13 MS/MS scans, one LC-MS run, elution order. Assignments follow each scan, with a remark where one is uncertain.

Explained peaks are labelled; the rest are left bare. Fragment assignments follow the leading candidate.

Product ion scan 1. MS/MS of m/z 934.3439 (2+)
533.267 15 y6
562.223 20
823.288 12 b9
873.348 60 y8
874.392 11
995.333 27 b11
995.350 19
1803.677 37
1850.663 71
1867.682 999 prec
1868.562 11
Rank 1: MGGGGAMNM[Oxidation]GDPY[Phospho]GSGGQK - outside chance, 20% / MGGGGAM[Oxidation]NMGDPY[Phospho]GSGGQK - outside chance, 20% / M[Oxidation]GGGGAMNMGDPY[Phospho]GSGGQK - outside chance, 15% / another sequence or form - uncertain, 45%
The peaks do not settle the modification site.

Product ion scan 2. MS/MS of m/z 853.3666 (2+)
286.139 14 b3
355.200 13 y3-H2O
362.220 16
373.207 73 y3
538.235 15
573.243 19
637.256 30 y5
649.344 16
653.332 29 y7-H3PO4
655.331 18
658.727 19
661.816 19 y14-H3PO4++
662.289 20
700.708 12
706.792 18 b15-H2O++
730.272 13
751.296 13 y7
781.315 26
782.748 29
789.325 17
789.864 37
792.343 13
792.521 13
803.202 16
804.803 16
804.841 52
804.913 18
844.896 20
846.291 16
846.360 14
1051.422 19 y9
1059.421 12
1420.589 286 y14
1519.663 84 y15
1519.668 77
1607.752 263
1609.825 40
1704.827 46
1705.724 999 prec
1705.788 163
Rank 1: GEVPGGSAHYGGPS[Phospho]PEK - probable, 90%
Modified residues: phosphorylation on S14
From protein: ATP-dependent DNA helicase Q5 (RECQL5, O94762)
Species: Homo sapiens
Order not fixed by the main ion series: G1-E2, P4-A8, H9-Y10, P13-S14, P15-K17

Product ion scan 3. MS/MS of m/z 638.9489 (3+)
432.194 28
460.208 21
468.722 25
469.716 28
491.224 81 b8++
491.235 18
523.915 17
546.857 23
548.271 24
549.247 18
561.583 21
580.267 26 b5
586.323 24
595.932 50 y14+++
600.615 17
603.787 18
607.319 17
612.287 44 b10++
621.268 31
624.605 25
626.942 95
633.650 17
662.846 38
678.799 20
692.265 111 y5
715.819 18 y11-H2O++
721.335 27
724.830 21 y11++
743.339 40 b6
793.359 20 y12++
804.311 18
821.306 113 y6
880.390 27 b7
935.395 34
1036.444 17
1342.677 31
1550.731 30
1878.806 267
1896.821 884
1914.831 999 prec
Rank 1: EAEHLYHTLESSY[Phospho]QK - favoured, 80% / another sequence or form - outside chance, 20%

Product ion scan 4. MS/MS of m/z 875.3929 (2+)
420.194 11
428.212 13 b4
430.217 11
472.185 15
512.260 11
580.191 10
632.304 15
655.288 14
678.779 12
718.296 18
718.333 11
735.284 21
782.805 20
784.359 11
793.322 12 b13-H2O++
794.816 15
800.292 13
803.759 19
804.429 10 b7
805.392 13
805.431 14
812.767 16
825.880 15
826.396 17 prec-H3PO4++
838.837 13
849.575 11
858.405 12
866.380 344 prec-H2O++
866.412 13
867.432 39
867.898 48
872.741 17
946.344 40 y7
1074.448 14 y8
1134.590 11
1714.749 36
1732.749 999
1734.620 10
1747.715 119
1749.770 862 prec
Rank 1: QGLETFKPDY[Phospho]SEQK - outside chance, 35% / QGLETFKPDYS[Phospho]EQK - outside chance, 20% / another sequence or form - uncertain, 45%
The peaks do not settle the modification site.

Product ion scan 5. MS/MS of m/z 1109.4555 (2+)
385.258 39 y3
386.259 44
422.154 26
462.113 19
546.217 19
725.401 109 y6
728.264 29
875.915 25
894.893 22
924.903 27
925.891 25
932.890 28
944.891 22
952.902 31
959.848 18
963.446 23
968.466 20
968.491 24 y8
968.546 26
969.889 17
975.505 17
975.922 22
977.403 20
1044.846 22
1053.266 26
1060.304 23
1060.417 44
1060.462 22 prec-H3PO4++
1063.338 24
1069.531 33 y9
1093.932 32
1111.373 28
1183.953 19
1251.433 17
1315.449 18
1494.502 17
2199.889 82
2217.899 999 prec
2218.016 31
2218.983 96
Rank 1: VTDDM[Oxidation]Y[Phospho]AEQTENPENPLR - uncertain, 50% / VT[Phospho]DDM[Oxidation]YAEQTENPENPLR - outside chance, 5% / another sequence or form - uncertain, 45%
The peaks do not settle the modification site.

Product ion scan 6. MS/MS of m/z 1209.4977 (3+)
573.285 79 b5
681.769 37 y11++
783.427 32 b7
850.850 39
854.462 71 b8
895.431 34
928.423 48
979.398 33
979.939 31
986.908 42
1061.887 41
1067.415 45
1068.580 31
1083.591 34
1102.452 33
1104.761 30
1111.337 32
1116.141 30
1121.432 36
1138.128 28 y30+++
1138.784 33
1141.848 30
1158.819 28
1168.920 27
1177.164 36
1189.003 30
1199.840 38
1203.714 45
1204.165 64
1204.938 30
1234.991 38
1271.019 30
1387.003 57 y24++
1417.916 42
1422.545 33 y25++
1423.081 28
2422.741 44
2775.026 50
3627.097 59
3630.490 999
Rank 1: TLETQPLAPDC[Carbamidomethyl]C[Carbamidomethyl]PSDQDPAPAHPS[Phospho]PHAS[Phospho]PMNK - uncertain, 50% / another sequence or form - uncertain, 50%

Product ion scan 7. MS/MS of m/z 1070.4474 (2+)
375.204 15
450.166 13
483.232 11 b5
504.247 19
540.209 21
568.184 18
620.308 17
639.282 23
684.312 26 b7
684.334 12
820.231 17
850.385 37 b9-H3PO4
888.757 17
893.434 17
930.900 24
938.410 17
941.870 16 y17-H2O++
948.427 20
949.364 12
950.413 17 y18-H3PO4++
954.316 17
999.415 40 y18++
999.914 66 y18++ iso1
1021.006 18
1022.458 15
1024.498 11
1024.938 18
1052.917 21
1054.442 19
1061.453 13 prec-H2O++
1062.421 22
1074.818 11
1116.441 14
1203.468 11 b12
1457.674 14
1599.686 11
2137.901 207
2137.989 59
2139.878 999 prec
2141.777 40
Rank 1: AAPWGSNPS[Phospho]PSAESTQAMDR - uncertain, 40% / AAPWGSNPSPSAES[Phospho]TQAMDR - outside chance, 20% / AAPWGSNPSPSAEST[Phospho]QAMDR - outside chance, 15% / AAPWGSNPSPS[Phospho]AESTQAMDR - outside chance, 15%
The peaks do not settle the modification site.
From protein: Dedicator of cytokinesis protein 7 (DOCK7, Q96N67)
Species: Homo sapiens

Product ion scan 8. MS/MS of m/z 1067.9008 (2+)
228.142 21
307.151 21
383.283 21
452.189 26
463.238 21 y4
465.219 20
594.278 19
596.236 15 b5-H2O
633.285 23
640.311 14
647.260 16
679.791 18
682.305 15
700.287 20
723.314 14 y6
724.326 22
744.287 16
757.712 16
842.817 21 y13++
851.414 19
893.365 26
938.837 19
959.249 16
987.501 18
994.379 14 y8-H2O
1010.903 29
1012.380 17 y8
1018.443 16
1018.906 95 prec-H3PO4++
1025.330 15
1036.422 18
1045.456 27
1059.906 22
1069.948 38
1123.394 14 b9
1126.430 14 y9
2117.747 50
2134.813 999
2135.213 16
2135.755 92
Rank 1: TYADYES[Phospho]VNEC[Carbamidomethyl]MEGVC[Carbamidomethyl]K - uncertain, 40% / TYADY[Phospho]ESVNEC[Carbamidomethyl]MEGVC[Carbamidomethyl]K - outside chance, 25% / TY[Phospho]ADYESVNEC[Carbamidomethyl]MEGVC[Carbamidomethyl]K - outside chance, 10% / T[Phospho]YADYESVNEC[Carbamidomethyl]MEGVC[Carbamidomethyl]K - outside chance, 10%
The peaks do not settle the modification site.
From protein: Enhancer of rudimentary homolog (ERH, P84090)
Species: Homo sapiens

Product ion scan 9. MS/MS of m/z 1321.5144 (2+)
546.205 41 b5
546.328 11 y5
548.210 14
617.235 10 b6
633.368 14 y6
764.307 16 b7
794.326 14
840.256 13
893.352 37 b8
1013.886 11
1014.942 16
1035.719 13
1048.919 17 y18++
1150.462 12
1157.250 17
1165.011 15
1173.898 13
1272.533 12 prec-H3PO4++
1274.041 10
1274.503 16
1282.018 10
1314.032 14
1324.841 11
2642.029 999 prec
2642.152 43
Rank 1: ETDEAAFEPDYNES[Phospho]DSESNVSVK - outside chance, 30% / ETDEAAFEPDY[Phospho]NESDSESNVSVK - outside chance, 30% / ETDEAAFEPDYNESDS[Phospho]ESNVSVK - outside chance, 25% / another sequence or form - outside chance, 15%
The peaks do not settle the modification site.
From protein: E3 ubiquitin-protein ligase RBBP6 (RBBP6, Q7Z6E9)
Species: Homo sapiens

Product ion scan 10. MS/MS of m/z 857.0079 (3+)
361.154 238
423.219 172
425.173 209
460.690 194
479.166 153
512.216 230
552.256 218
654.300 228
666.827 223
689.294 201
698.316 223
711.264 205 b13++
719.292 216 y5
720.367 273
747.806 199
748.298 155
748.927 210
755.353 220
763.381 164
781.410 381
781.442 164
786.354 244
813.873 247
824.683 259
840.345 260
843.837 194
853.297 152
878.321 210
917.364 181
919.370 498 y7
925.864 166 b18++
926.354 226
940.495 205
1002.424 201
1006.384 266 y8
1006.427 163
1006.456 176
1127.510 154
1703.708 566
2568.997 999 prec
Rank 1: TATC[Carbamidomethyl]HSSSS[Phospho]PPIDAASAEPY[Phospho]GFR - outside chance, 25% / T[Phospho]ATC[Carbamidomethyl]HSSSSPPIDAASAEPY[Phospho]GFR - outside chance, 10% / TATC[Carbamidomethyl]HSSS[Phospho]SPPIDAASAEPY[Phospho]GFR - outside chance, 5% / TATC[Carbamidomethyl]HS[Phospho]SSSPPIDAASAEPY[Phospho]GFR - outside chance, 5% / another sequence or form - uncertain, 55%
The peaks do not settle the modification site.

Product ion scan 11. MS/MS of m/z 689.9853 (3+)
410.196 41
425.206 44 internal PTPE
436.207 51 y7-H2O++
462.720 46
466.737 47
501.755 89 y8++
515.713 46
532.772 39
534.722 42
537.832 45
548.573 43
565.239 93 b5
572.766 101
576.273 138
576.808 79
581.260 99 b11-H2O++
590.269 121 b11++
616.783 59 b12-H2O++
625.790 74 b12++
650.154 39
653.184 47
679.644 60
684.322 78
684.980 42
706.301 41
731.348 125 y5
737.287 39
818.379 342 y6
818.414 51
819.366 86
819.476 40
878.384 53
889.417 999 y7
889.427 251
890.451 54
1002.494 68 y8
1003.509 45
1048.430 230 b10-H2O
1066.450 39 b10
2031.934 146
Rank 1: AKS[Phospho]PTPESSTIASY[Phospho]VTLR - uncertain, 55% / AKSPT[Phospho]PESSTIASY[Phospho]VTLR - outside chance, 30% / another sequence or form - outside chance, 15%
The peaks do not settle the modification site.
From protein: Pleckstrin homology domain-containing family A member 5 (PLEKHA5, Q9HAU0)
Species: Homo sapiens

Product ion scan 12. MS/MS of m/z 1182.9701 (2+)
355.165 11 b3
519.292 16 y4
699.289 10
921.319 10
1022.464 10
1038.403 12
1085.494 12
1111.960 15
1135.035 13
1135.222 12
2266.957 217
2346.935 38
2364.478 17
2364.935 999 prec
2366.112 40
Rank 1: [Gln->pyro-Glu]-QDKPMDTS[Phospho]VLS[Phospho]EEGGEPFQK - outside chance, 30% / [Gln->pyro-Glu]-QDKPMDT[Phospho]SVLS[Phospho]EEGGEPFQK - outside chance, 15% / [Gln->pyro-Glu]-QDKPMDT[Phospho]S[Phospho]VLSEEGGEPFQK - outside chance, 15% / another sequence or form - uncertain, 40%
The peaks do not settle the modification site.

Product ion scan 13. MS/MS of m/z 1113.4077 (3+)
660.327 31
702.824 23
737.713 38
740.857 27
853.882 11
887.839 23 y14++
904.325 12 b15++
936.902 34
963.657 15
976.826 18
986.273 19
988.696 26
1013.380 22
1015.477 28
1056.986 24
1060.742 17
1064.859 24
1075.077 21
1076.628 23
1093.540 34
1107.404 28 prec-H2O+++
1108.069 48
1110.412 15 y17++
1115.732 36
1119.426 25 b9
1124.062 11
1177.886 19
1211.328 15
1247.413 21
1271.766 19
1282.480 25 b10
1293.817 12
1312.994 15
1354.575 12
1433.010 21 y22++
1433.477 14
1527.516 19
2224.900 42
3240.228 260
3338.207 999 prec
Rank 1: TEQDHYETDYT[Phospho]TGGES[Phospho]C[Carbamidomethyl]DELEEDWIR - outside chance, 25% / TEQDHYETDYTT[Phospho]GGES[Phospho]C[Carbamidomethyl]DELEEDWIR - outside chance, 20% / TEQDHYETDY[Phospho]TTGGES[Phospho]C[Carbamidomethyl]DELEEDWIR - outside chance, 10% / another sequence or form - uncertain, 45%
The peaks do not settle the modification site.

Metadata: The sample derives from Homo sapiens. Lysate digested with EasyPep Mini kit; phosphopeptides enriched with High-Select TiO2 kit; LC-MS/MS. Recorded for this sample: strain: HEK293T; material: cell lysate; extract: TiO2 phosphopeptide enrichment. enzyme=trypsin.